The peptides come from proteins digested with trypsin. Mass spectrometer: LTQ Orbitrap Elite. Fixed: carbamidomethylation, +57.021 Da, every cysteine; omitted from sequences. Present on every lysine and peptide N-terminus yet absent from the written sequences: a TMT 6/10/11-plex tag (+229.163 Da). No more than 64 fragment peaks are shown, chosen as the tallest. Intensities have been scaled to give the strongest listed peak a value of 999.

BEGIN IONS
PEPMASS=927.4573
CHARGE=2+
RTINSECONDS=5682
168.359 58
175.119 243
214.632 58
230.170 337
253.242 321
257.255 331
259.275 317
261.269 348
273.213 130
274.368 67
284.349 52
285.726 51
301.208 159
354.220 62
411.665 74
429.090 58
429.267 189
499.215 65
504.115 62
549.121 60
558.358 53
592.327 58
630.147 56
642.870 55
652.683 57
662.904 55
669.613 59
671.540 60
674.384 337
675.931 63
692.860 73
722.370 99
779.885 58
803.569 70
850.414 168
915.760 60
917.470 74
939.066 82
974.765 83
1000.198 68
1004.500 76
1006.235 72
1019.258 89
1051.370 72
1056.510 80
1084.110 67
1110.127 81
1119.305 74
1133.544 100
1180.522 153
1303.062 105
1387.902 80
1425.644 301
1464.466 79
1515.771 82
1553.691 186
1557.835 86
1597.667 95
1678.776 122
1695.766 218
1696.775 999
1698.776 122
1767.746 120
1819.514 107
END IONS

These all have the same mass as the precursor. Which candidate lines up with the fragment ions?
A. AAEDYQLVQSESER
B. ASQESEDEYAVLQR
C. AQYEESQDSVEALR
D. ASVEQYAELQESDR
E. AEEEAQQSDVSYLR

Chosen: C (AQYEESQDSVEALR).

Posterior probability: 99%
Fragment matches:
mz,ion
175.119,y1
230.170,tag ion
273.213,a1
301.208,b1
429.267,b2
592.327,b3
674.384,y6
850.414,b5
917.470,y8
1004.500,y9
1133.544,y10
1180.522,b8
1425.644,y12
1553.691,y13